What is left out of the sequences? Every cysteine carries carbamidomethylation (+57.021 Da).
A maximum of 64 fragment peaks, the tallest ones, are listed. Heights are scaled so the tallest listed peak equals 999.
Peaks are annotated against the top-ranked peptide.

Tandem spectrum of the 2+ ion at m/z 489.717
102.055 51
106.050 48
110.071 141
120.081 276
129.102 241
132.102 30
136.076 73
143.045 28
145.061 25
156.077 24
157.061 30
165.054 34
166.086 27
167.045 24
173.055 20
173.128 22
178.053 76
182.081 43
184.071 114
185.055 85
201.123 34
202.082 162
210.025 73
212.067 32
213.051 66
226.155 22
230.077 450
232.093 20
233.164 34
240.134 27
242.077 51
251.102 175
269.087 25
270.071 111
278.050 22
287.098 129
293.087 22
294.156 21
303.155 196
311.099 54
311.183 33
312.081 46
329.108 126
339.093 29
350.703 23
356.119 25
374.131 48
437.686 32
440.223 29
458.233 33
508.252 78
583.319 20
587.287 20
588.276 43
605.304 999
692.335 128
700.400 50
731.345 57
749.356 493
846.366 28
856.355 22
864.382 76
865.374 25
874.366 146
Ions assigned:
| m/z | ion |
|---|---|
| 166.086 | y1+ |
| 508.252 | y4+ |
| 605.304 | y5+ |
| 303.155 | y5++ |
| 692.335 | y6+ |
| 749.356 | y7+ |
| 864.382 | y8+ |
| 230.077 | b2+ |
| 287.098 | b3+ |
| 374.131 | b4+ |
| 587.287 | y5-H2O+ |
| 588.276 | y5-NH3+ |
| 731.345 | y7-H2O+ |
| 846.366 | y8-H2O+ |
| 212.067 | b2-H2O+ |
| 213.051 | b2-NH3+ |
| 269.087 | b3-H2O+ |
| 270.071 | b3-NH3+ |
| 356.119 | b4-H2O+ |
| 202.082 | a2+ |
| 145.061 | internal GS |
| 173.055 | internal DG |
| 311.183 | internal PGR |
| 440.223 | internal PGRE |
| 102.055 | E immonium |
| 120.081 | F immonium |
Suggested sequence: NDGSPGREF (99%)
Calculated mass: 977.4203 Da | Share of listed intensity explained: 63% | Backbone bonds with an ion: 6 of 8 | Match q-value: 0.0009 | Taxon: Homo sapiens | Residues the ladder does not order: G6-E8

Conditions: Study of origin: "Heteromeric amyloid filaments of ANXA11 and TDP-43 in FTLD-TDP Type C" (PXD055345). Species sampled: Homo sapiens. Conditions of this sample: material: prefrontal cortex, sarkosyl-insoluble filament extract; clinical group: FTLD-TDP type C; extract: sarkosyl-insoluble, chymotrypsin digest; fraction: 1. The proteins were cleaved with chymotrypsin. Peptides were fragmented with HCD and the spectra were recorded on Q Exactive Plus.